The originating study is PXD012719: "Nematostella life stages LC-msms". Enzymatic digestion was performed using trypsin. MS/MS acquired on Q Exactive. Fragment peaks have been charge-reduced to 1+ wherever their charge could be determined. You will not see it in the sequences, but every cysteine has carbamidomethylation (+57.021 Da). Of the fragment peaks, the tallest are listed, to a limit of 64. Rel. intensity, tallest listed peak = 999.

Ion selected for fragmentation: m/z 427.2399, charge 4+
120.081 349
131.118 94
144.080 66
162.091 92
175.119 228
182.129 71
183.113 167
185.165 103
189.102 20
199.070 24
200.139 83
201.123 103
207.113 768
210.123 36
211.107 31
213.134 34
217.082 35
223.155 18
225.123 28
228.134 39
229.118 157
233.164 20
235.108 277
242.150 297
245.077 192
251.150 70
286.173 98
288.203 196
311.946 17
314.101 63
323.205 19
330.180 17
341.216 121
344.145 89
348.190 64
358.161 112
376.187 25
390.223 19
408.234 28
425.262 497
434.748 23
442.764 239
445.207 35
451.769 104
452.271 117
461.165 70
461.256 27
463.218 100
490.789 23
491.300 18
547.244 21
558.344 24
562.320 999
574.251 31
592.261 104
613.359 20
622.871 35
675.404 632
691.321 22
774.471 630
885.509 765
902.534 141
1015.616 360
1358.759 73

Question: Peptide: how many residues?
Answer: Residues: 14.

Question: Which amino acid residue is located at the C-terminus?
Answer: Arginine (R).

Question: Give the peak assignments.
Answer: y1 +R at 175.119, y2 +L at 288.203, y3 +H at 425.262, y3²⁺ at 213.134, y4 +H at 562.320, y5 +I at 675.404, y6 +V at 774.471, y7 +Q at 902.534, y7²⁺ at 451.769, y8 +L at 1015.616, y11 +DEV at 1358.759, b2 +SF at 235.108, b3 +L at 348.190, b4 +D at 463.218, b5 +E at 592.261, y3-NH3 at 408.234, y7-NH3 at 885.509, y10-H2O²⁺ at 613.359, b3-H2O at 330.180, b4-H2O at 445.207, b5-H2O at 574.251, a2 at 207.113, int(QV-CO) at 200.139, int(LD-CO) at 201.123, int(DE-CO) at 217.082, int(IH-CO) at 223.155, int(QV) at 228.134, int(LD) at 229.118, int(LQ) at 242.150, int(DE) at 245.077, int(IH) at 251.150, int(VLQ) at 341.216, int(DEV) at 344.145, int(LDE) at 358.161, int(FLD) at 376.187, immonium F at 120.081, y7²⁺ isotope at 452.271

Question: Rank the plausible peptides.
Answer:
- SFLDEVLQVIHHLR (99%)

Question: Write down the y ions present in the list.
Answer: y1, y2, y3, y4, y5, y6, y7, y8 and y11.